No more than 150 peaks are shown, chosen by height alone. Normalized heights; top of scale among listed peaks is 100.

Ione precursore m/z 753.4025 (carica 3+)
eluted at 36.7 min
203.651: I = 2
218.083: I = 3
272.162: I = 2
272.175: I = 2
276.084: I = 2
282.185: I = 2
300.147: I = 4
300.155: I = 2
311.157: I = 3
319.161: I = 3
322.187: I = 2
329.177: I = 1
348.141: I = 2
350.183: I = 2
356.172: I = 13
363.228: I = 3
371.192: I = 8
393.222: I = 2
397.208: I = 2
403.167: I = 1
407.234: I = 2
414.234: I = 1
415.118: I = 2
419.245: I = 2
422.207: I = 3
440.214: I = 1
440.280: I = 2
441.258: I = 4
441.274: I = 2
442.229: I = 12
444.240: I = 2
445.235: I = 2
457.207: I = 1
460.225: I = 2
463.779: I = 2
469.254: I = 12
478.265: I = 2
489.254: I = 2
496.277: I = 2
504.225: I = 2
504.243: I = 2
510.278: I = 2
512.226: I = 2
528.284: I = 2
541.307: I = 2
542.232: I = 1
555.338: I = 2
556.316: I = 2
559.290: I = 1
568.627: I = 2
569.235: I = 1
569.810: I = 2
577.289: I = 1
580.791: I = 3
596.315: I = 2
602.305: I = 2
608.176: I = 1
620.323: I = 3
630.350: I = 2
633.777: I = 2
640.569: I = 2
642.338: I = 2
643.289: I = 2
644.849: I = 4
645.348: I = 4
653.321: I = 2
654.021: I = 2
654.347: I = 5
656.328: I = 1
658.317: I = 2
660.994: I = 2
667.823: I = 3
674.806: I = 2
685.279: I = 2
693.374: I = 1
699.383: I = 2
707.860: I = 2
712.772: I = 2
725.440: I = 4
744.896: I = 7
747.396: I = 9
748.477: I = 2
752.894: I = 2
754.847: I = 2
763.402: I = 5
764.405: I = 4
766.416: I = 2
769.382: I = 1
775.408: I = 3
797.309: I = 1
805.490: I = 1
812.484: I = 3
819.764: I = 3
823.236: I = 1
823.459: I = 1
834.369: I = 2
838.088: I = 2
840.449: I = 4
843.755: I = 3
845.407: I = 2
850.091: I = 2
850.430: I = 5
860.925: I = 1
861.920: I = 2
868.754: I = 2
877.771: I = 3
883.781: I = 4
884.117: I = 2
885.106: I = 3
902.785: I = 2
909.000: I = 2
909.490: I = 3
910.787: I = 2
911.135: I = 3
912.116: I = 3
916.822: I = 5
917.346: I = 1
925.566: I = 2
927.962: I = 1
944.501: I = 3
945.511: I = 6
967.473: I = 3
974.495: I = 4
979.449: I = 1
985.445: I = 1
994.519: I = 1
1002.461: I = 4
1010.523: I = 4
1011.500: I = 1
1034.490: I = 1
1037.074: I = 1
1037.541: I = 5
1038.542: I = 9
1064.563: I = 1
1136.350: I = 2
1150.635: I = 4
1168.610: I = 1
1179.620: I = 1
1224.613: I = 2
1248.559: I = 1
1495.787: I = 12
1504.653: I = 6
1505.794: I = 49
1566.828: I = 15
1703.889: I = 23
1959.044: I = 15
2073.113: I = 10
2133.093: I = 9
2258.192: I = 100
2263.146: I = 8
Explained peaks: y2 +PR 272.175, y6 725.440, y6²⁺ 363.228, y7 +S 812.484, y8 +L 925.566, y10²⁺ +AD 556.316, y14 1495.787, y15 +A 1566.828, y16 +H 1703.889, y17²⁺ +L 909.000, y18²⁺ +A 944.501, y19 +A 1959.044, b3 +DAL 300.155, b4 +A 371.192, b5 +A 442.229, b8 +LHA 763.402, y15-NH3²⁺ 775.408, b14-H2O²⁺ 658.317, a3 272.162, a5 414.234, precursor-H2O³⁺ 747.396, precursor 2258.192, internal ALH 322.187, internal AALH 393.222, b8 isotope 764.405
Top candidate: DALAALHAPASEADLSPLSRPR
Conf.: very likely, 90%
Chemical formula: C97H160N30O32
Precursor mass error: +1.8 ppm
Explained intensity: 38%
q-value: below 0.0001
Source protein: ATP-dependent DNA helicase recG (recG, A0A0H3C9J8)
Position in protein: 199-220
Observed mass: 2257.186 Da

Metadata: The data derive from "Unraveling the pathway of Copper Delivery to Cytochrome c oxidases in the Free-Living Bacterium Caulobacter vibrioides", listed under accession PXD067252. Derived from Caulobacter vibrioides NA1000. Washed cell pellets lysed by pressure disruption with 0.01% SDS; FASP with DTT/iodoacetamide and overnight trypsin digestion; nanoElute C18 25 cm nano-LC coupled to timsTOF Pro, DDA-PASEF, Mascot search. Experimental condition: strain: NA1000; material: whole cells. Cleavage enzyme: trypsin. Acquisition instrument: timsTOF Pro.